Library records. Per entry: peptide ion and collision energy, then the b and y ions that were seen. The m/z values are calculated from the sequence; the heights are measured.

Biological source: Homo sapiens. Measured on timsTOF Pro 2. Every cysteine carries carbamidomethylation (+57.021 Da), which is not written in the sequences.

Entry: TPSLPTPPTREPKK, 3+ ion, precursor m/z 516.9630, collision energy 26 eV
199.1077 0.52 b2; 286.1397 0.24 b3; 399.2238 0.60 b4; 476.7823 0.98 y8^2; 496.2766 0.30 b5
527.3062 0.20 y9^2; 575.8326 1.00 y10^2; 589.3142 0.40 b11^2; 597.3243 0.19 b6; 632.3746 0.45 y11^2
637.8406 0.28 b12^2; 657.4042 0.06 y5; 675.8906 0.56 y12^2; 701.8881 0.31 b13^2; 724.4170 0.30 y13^2
758.4519 0.33 y6; 855.5047 0.48 y7; 952.5574 0.16 y8; 1053.6051 0.23 y9; 1150.6578 0.04 y10

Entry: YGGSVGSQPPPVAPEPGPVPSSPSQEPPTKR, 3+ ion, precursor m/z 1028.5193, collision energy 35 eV
521.2354 0.33 b6; 608.2675 0.47 b7; 655.8386 0.66 y12^2; 736.3260 0.33 b8; 830.9363 1.00 y16^2
895.4576 0.62 y17^2; 1027.4844 0.13 b11; 1029.0367 0.92 y20^2; 1126.0895 0.57 y22^2; 1126.5527 0.51 b12
1126.5851 0.25 y10; 1174.6158 0.57 y23^2; 1197.5898 0.25 b13

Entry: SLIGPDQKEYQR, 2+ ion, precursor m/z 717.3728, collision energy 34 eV
201.1234 1.00 b2; 314.2074 0.56 b3; 371.2289 0.27 b4; 466.2408 0.13 y3; 583.3086 0.83 b6
595.2834 0.71 y4; 711.3672 0.99 b7; 723.3784 0.78 y5; 851.4370 0.44 y6; 966.4639 0.73 y7
968.5048 0.77 b9; 1063.5167 0.32 y8; 1120.5382 0.83 y9; 1233.6222 1.00 y10

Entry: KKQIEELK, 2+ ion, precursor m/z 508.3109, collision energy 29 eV
257.1972 0.17 b2; 260.1969 0.26 y2; 385.2558 0.12 b3; 389.2395 0.23 y3; 498.3398 0.11 b4
518.2820 0.40 y4; 627.3824 0.10 b5; 631.3661 0.20 y5; 756.4250 0.75 b6; 759.4247 1.00 y6
869.5091 0.41 b7; 887.5197 0.77 y7

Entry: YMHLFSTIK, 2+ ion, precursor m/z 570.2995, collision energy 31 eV
361.2445 0.71 y3; 432.1700 0.73 b3; 448.2766 0.50 y4; 545.2541 0.37 b4; 595.3450 1.00 y5
708.4291 0.40 y6; 845.4880 0.98 y7; 880.4022 0.15 b7

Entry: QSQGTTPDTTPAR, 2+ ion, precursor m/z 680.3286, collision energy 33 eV
343.2088 0.68 y3; 344.1565 0.55 b3; 401.1779 0.39 b4; 444.2565 0.33 y4; 545.3042 0.18 y5
603.2733 0.53 b6; 660.3311 0.49 y6; 700.3260 0.36 b7; 757.3839 1.00 y7; 858.4316 0.71 y8
959.4792 0.40 y9; 1016.5007 0.21 y10; 1017.4484 0.17 b10; 1231.5913 0.42 y12

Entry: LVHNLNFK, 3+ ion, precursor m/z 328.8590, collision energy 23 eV
294.1812 0.57 y2; 350.2187 0.61 b3; 386.7086 1.00 y6^2; 408.2242 0.66 y3; 436.2429 0.51 y7^2
464.2616 0.36 b4; 521.3082 0.37 y4; 577.3456 0.47 b5; 635.3511 0.71 y5; 691.3886 0.06 b6
772.4100 0.66 y6

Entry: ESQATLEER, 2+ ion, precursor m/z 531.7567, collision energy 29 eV
304.1616 0.31 y2; 345.1405 0.05 b3; 416.1776 0.10 b4; 433.2041 0.35 y3; 517.2253 0.04 b5
546.2882 0.82 y4; 630.3093 0.04 b6; 647.3359 0.63 y5; 718.3730 1.00 y6; 759.3519 0.04 b7
846.4316 0.34 y7; 933.4636 0.18 y8

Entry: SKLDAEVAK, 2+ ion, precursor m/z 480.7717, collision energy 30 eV
216.1343 0.04 b2; 317.2183 0.07 y3; 329.2183 0.09 b3; 444.2453 0.15 b4; 446.2609 0.07 y4
515.2824 0.02 b5; 517.2980 0.29 y5; 632.3250 0.49 y6; 644.3250 0.08 b6; 743.3934 0.08 b7
745.4091 1.00 y7; 814.4305 0.04 b8; 873.5040 0.02 y8

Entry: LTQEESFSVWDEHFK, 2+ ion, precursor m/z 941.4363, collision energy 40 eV
431.2401 0.47 y3; 472.2402 0.62 b4; 560.2827 0.54 y4; 601.2828 0.52 b5; 675.3097 0.33 y5
688.3148 0.30 b6; 835.3832 0.20 b7; 861.3890 0.22 y6; 922.4153 0.17 b8; 960.4574 0.17 y7
1021.4836 0.38 b9; 1047.4894 0.59 y8; 1194.5579 0.30 y9; 1207.5630 0.09 b10; 1281.5898 1.00 y10
1410.6324 0.19 y11

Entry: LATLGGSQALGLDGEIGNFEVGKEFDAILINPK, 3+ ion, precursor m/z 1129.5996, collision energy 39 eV
358.2085 1.00 y3; 600.3351 0.96 b7; 728.3937 0.41 b8; 786.9352 0.87 y14^2; 799.4308 0.38 b9
912.5149 0.89 b10; 946.0016 0.62 y17^2; 969.5364 0.79 b11; 1030.5931 0.14 y9; 1095.5757 0.35 y20^2
1197.6473 0.59 b13; 1238.1420 0.56 y23^2; 1330.2025 0.94 y25^2; 1345.6691 0.97 b27^2

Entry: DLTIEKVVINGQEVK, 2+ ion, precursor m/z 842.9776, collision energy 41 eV
330.1660 0.92 b3; 375.2238 0.51 y3; 443.2500 1.00 b4; 572.2926 0.62 b5; 674.3468 0.63 y6
787.4308 0.58 y7; 799.4560 0.46 b7; 886.4993 0.61 y8; 898.5244 0.55 b8; 985.5677 0.99 y9
1113.6626 0.24 y10; 1125.6514 0.51 b10; 1242.7052 0.55 y11

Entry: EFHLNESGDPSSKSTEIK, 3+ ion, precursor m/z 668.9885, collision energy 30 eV
488.7691 1.00 y9^2; 527.2612 0.75 b4; 577.3192 0.68 y5; 770.3468 0.84 b6; 929.9263 0.95 b17^2
976.5309 0.13 y9; 1029.4272 0.32 b9